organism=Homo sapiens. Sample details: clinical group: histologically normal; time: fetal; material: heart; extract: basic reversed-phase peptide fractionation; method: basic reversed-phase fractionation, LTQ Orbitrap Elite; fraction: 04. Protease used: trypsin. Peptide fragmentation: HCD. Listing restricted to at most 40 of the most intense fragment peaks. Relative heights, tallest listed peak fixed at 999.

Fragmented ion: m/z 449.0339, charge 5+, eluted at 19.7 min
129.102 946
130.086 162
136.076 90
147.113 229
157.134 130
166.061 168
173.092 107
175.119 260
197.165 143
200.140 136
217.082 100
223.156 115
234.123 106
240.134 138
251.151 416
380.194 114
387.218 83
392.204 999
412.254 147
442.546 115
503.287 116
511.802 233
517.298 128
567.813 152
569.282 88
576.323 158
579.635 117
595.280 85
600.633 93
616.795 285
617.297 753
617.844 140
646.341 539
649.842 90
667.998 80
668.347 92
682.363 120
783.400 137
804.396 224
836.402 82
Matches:
1) KLAEKDEEM(+15.99)EQAKRNHLR	90%
Chemical formula: C92H157N31O32S; Explained intensity: 20%; Cleavages seen: 7 of 17; From protein: Myosin-7 (MYH7, P12883); Species: Homo sapiens
Marked peaks: y1 (175.119); y6^2 (412.254); y8^2 (511.802); y9^2 (576.323); y10^2 (649.842); y13^2 (836.402); y14^3 (600.633); y8-NH3^2 (503.287); y9-NH3^2 (567.813); y10-CH4SO^2 (617.844); y13-CH4SO^2 (804.396)